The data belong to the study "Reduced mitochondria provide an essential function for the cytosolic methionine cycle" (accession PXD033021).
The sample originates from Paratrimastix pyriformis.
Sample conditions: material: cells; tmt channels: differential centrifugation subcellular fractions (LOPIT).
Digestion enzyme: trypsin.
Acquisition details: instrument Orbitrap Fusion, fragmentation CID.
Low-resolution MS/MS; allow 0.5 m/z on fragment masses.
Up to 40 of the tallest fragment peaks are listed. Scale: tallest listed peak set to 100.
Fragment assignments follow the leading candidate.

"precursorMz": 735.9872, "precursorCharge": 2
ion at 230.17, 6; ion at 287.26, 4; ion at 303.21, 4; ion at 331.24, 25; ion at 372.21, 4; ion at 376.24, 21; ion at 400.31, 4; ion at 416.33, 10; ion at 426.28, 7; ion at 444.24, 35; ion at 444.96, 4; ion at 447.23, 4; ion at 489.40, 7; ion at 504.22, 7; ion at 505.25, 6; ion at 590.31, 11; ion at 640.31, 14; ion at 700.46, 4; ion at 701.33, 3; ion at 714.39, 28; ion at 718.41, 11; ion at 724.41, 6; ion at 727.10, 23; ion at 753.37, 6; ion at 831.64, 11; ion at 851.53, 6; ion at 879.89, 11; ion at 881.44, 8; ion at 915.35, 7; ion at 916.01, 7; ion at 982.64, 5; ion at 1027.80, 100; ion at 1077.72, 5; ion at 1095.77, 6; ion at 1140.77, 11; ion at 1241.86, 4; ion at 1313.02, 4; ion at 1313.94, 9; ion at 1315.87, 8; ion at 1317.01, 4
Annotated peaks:
ion	m/z
y1 +K[+229.1629]	376.24
y2 +I	489.40
y3 +T	590.31
y4 +Q	718.41
y5 +L	831.64
y7 +PV	1027.80
y8 +I	1140.77
b1 +[+229.1629]-T	331.24
b2 +I	444.24
b4 +PV	640.31
b5 +L	753.37
b6 +Q	881.44
b7 +T	982.64
b8 +I	1095.77
y4-H2O	700.46
b2-H2O	426.28
b8-H2O	1077.72
a1	303.21
a2 or y5 2+	416.33
precursor-H2O 2+	727.10
Interpretation: [+229.1629]-TIPVLQTIK[+229.1629]
Posterior probability: 0.99
Runners-up: none in contention
Modified residues: a TMT 6/10/11-plex tag on the N-terminus and a TMT 6/10/11-plex tag on K9
Theoretical neutral mass: 1469.9587 Da
Precursor mass error: +0.8 ppm
Share of listed intensity explained: 71%
Protein match: Dynein intermediate chain 2 (PAPYR_2224, A0ABQ8UPV8)
Species: Paratrimastix pyriformis